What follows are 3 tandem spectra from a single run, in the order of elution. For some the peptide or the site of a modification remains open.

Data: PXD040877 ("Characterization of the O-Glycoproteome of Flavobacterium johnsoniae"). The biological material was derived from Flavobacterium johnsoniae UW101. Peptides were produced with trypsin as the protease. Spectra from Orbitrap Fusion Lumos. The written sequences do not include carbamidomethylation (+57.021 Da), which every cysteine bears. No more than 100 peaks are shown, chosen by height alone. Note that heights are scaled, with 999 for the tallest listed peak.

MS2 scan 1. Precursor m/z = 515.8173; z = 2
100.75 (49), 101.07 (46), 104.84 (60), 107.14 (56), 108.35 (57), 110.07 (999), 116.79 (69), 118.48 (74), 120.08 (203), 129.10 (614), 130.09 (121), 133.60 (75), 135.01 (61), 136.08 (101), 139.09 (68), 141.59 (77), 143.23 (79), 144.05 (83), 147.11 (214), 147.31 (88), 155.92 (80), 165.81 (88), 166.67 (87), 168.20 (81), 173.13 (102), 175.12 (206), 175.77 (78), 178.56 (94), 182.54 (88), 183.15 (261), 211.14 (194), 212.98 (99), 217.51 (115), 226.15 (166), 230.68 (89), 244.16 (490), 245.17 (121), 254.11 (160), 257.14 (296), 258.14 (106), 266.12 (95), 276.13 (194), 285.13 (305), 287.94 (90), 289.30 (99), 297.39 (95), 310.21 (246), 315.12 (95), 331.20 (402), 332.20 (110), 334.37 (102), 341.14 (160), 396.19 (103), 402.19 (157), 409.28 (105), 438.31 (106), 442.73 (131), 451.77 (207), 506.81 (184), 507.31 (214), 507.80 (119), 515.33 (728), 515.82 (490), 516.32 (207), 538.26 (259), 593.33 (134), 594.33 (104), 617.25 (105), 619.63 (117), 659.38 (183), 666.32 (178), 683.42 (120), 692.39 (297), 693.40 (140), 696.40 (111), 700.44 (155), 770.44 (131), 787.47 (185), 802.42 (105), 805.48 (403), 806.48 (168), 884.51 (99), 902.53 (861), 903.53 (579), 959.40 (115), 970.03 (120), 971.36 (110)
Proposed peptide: none found
Measured neutral mass: 1029.620 Da

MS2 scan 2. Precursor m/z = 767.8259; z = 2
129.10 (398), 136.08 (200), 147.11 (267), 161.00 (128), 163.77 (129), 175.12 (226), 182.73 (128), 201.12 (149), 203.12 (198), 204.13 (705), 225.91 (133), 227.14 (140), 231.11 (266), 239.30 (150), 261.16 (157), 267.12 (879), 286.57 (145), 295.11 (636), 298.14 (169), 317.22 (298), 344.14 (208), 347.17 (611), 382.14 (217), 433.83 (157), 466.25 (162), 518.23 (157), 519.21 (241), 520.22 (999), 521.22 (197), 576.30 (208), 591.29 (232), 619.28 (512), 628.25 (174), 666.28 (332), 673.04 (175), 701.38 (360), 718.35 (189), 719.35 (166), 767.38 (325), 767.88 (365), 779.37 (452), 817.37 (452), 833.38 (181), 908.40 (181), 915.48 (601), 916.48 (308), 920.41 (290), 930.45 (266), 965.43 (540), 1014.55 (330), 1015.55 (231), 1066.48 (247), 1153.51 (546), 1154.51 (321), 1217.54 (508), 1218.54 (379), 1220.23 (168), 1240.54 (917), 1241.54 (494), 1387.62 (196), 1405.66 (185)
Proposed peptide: M[Oxidation]FSSTGELFGN[Deamidated]GDR, probability 98%
Mods: oxidation on M1 and deamidation on N11
Calculated monoisotopic mass: 1533.6406 Da
Cleavages seen: 11 of 13
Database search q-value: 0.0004
Measured neutral mass: 1533.637 Da
Order not fixed by the main ion series: G10-N11, G12-D13
Annotated peaks: 175.12 [y1] | 231.11 [b2-CH4SO] | 267.12 [a2] | 295.11 [b2] | 347.17 [y3] | 382.14 [b3] | 519.21 [y5] | 666.28 [y6] | 779.37 [y7] | 908.40 [y8] | 965.43 [y9] | 1066.48 [y10] | 1153.51 [y11] | 1154.51 [y11 iso1] | 1240.54 [y12] | 1241.54 [y12 iso1] | 1387.62 [y13]

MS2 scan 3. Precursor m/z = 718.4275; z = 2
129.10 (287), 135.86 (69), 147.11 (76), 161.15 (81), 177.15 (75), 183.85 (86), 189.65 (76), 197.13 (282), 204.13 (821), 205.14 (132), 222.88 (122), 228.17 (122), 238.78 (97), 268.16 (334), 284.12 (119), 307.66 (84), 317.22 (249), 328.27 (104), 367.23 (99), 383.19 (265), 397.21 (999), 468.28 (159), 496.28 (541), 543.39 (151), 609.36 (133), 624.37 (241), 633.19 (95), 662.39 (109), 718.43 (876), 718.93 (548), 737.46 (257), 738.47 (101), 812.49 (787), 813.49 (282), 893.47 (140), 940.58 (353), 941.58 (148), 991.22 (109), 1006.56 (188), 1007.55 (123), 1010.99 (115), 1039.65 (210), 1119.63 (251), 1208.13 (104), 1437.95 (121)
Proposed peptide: [Delta:H(2)C(2)]-IGAEVKPGDILIGK, probability 85%
Mods: an acetaldehyde adduct on the N-terminus
Calculated monoisotopic mass: 1434.8446 Da
Cleavages seen: 10 of 13
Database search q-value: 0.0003
Measured neutral mass: 1434.840 Da
Order not fixed by the main ion series: I1-G2, P7-D9
Annotated peaks: 129.10 [y1-H2O] | 147.11 [y1] | 197.13 [b2] | 204.13 [y2] | 205.14 [y2 iso1] | 228.17 [VK internal] | 268.16 [b3] | 317.22 [y3] | 383.19 [PGDI internal] | 397.21 [b4] | 468.28 [a5] | 496.28 [b5] | 543.39 [y5] | 609.36 [PGDILI internal] | 624.37 [b6] | 718.43 [precursor++] | 718.93 [precursor++ iso1] | 812.49 [y8] | 813.49 [y8 iso1] | 893.47 [b9] | 940.58 [y9] | 941.58 [y9 iso1] | 1006.56 [b10] | 1007.55 [b10 iso1] | 1039.65 [y10] | 1119.63 [b11]